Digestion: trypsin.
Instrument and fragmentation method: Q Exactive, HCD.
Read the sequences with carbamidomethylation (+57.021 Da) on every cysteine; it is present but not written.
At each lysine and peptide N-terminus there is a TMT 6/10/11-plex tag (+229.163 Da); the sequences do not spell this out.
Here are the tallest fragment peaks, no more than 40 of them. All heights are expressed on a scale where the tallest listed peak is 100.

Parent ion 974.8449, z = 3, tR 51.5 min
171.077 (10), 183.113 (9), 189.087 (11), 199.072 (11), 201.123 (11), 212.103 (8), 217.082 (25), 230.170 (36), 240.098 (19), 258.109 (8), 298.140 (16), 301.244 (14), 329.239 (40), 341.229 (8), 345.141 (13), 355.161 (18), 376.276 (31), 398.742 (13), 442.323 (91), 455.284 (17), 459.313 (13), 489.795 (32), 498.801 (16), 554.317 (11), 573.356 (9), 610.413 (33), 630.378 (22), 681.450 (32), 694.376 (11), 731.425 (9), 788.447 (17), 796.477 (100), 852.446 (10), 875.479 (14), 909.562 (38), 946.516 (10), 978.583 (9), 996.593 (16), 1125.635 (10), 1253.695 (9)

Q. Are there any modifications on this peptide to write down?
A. Yes (oxidation on M24).

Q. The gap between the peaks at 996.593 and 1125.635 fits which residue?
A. Observed 129.042, residue mass 129.043, matched to glutamate (E).

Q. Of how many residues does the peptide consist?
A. Residues: 25.

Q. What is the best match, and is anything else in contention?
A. VIPAADLSEQISTAGTEASGTGNM(ox)K
Confidence: 0.99

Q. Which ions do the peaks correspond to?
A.
| m/z | ion |
|---|---|
| 171.077 | int ST-18 |
| 183.113 | int LS-18 |
| 189.087 | int ST |
| 199.072 | int SE-18 |
| 201.123 | int LS |
| 217.082 | int SE |
| 230.170 | whole tag |
| 240.098 | int EQ-18 |
| 258.109 | int EQ |
| 301.244 | a1 |
| 329.239 | b1 |
| 345.141 | int SEQ |
| 355.161 | int PAAD |
| 376.276 | y1 |
| 442.323 | b2 |
| 459.313 | y2-64 |
| 573.356 | y3-64 |
| 610.413 | b4 |
| 630.378 | y4-64 |
| 681.450 | b5 |
| 694.376 | y4 |
| 731.425 | y5-64 |
| 788.447 | y6-64 |
| 796.477 | b6 |
| 852.446 | y6 |
| 875.479 | y7-64 |
| 909.562 | b7 |
| 946.516 | y8-64 |
| 978.583 | b8-18 |
| 996.593 | b8 |
| 1125.635 | b9 |
| 1253.695 | b10 |

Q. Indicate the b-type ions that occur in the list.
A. b1, b2, b4, b5, b6, b7, b8, b9 and b10.

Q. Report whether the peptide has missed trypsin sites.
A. Zero.

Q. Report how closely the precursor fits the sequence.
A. Compared with the calculated m/z (974.8425), the error amounts to +2.4 ppm.